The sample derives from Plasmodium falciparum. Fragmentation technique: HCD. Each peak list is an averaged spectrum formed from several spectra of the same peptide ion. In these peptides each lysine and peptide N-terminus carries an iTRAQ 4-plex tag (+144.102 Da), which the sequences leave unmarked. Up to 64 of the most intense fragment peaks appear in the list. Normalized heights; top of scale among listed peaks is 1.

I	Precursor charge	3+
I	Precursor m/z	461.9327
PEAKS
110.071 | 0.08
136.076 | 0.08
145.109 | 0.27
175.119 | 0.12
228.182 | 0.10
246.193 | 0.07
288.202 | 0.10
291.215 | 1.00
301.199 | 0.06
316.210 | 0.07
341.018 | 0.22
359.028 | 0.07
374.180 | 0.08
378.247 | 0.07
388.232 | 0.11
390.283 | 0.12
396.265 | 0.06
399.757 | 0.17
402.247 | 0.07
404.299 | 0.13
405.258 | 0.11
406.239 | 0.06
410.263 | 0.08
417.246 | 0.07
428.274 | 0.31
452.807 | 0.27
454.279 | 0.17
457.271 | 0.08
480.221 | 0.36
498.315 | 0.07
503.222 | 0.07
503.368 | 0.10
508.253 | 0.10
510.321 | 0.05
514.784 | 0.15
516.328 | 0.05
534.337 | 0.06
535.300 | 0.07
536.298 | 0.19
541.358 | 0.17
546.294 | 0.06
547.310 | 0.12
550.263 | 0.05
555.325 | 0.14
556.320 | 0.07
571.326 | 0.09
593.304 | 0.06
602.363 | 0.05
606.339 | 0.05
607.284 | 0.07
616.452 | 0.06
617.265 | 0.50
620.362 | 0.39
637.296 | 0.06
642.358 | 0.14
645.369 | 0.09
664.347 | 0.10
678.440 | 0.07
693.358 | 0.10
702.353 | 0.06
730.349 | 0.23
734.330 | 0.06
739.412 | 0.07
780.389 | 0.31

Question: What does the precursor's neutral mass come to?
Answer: The value is 1382.776 Da, the product of (m/z − 1.00728) and 3.

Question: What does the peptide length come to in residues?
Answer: Number of residues: 9.

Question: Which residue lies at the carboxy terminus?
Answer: K, that is, lysine.

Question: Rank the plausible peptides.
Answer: NDENLLIHK
Probability correct: 99%
Runners-up: -

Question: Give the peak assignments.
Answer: 291.215 y1, 428.274 y2, 541.358 y3, 374.180 b2, 503.222 b3, 617.265 b4, 730.349 b5, 410.263 y2-H2O, 702.353 a5, 110.071 imm. H, 145.109 tag ion

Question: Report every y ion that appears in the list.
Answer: y1, y2 and y3.

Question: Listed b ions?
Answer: b2, b3, b4 and b5.